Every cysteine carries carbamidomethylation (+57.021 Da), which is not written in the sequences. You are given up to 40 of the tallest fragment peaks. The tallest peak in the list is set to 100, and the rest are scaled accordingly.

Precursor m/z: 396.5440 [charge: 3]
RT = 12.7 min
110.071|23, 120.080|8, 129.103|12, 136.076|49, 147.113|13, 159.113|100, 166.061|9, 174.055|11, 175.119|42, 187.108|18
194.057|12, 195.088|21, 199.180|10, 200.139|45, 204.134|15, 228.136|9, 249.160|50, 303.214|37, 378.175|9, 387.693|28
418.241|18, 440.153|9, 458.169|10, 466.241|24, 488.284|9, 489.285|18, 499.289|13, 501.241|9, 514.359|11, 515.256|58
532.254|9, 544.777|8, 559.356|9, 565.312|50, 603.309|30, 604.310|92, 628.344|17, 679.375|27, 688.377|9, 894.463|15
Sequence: VGHFDTLN[Deamidated]KR
Estimated confidence: firm, 99%
PTMs: deamidation on N8 | Calculated mass: 1186.6095 Da | Precursor mass error: +0.6 ppm | Protein match: Protein S100-A12 (S100A12, P79105) | Position in protein: 22-31 | Neutral mass: 1186.610 Da
Fragment assignments:
Imm-H	110.071
Imm-F	120.080
a2+	129.103
y1+	175.119
y2+	303.214
y3+	418.241
y9++	544.777
y7+	894.463

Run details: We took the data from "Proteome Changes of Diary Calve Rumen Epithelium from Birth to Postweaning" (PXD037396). The sample analysed here came from Bos taurus. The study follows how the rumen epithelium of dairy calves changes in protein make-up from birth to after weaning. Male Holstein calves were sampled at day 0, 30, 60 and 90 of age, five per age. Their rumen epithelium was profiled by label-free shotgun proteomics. Experimental condition: strain: Holstein; material: rumen epithelium. Protease: trypsin. Setup: Q Exactive HF, HCD.